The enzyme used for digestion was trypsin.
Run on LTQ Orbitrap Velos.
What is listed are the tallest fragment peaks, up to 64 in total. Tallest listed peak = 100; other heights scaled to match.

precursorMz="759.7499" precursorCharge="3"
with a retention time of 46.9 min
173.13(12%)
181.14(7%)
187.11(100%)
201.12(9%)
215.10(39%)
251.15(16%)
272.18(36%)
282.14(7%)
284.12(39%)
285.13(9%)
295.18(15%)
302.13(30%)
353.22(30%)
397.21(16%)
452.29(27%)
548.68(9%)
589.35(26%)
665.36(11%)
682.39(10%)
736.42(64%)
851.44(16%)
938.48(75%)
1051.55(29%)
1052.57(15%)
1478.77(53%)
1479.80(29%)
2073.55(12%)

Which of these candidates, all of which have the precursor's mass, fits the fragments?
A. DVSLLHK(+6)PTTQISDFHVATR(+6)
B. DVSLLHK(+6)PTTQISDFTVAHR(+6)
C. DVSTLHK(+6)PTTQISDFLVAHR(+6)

DVSLLHK(+6)PTTQISDFHVATR(+6), choice A.

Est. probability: 99%
Identified fragments: 181.14 is y1 | 353.22 is y3 | 452.29 is y4 | 589.35 is y5 | 295.18 is y5 2+ | 736.42 is y6 | 851.44 is y7 | 938.48 is y8 | 1051.55 is y9 | 1478.77 is y13 | 215.10 is b2 | 302.13 is b3 | 665.36 is b6 | 284.12 is b3-H2O | 397.21 is b4-H2O | 187.11 is a2 | 173.13 is int SL-CO | 201.12 is int SL | 251.15 is int LH | 272.18 is int HK(+6) | 285.13 is int FH